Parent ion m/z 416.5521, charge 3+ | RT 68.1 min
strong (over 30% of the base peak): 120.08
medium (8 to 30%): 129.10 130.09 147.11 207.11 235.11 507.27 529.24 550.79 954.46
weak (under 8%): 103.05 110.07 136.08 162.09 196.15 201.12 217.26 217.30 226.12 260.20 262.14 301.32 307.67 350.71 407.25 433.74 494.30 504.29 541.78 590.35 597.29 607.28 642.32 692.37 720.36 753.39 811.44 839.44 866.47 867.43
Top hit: FSFIRTSFDK - confident
Chemical formula: C59H86N14O16
Precursor mass error: -0.1 ppm
Intensity explained: 70%
Bonds covered: 7 of 9
Protein: Insulin receptor (Insr, P15208)
Residues: 502-511
Interpreted peaks: y1 +K 147.11, y2 +D 262.14, y6 753.39, y7 +I 866.47, y7 2+ 433.74, y8 2+ +F 507.27, y9 2+ +S 550.79, b2 +FS 235.11, b7 839.44, y1-H2O 129.10, y1-NH3 130.09, y9-H2O 2+ 541.78, a2 207.11, a7 811.44, internal-SFIR 504.29, immonium F 120.08

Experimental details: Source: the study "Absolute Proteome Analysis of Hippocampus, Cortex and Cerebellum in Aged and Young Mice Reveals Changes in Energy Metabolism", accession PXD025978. Sampled organism(s): Mus musculus. Recorded for this sample: strain: C57BL/10J; extract: SDS lysate, MED FASP LysC and trypsin digest. The proteins underwent trypsin digestion. Spectra were acquired by HCD fragmentation; the instrument was Q Exactive HF.